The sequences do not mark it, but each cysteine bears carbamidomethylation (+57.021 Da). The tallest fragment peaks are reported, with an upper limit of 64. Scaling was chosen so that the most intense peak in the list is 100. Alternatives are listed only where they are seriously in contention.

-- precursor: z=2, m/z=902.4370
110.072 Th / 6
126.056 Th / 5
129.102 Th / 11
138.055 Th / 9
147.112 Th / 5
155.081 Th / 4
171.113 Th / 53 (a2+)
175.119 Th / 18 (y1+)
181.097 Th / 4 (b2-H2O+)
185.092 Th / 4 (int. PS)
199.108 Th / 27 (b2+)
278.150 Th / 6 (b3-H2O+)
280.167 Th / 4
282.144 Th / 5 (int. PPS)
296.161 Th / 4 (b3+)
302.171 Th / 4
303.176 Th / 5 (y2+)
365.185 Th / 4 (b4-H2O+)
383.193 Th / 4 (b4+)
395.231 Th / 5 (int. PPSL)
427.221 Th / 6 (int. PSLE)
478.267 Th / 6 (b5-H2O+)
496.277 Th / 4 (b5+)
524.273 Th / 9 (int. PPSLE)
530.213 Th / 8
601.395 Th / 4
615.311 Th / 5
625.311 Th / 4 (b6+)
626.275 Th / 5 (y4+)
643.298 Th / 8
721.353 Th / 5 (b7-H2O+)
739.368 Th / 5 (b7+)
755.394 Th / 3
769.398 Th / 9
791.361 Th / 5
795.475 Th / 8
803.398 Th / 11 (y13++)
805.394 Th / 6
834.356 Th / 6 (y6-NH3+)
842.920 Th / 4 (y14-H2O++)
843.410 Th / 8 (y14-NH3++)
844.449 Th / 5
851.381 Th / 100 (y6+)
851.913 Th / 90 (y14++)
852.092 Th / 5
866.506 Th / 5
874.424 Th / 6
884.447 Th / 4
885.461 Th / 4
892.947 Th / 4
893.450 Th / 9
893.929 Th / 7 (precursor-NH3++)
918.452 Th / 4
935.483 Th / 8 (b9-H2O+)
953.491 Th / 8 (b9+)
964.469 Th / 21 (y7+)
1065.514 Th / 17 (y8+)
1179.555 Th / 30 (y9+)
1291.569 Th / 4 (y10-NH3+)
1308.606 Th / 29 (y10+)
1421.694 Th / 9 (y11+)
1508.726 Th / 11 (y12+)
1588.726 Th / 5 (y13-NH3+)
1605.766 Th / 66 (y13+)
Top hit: TPPSLENTLPQCYQR
Confidence: near certain
Elemental formula: C77H122N22O26S; Calculated monoisotopic mass: 1802.8621 Da; Explained intensity: 81%; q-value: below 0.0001; Protein match: Zinc transporter 7 (Slc30a7, Q9JKN1)

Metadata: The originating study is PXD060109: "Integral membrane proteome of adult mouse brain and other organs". This sample is of Mus musculus origin. Experimental condition: genotype: wild type; material: bladder; extract: integral membrane fraction (carbonate-extracted); time: adult. Enzymatic digestion was performed using trypsin.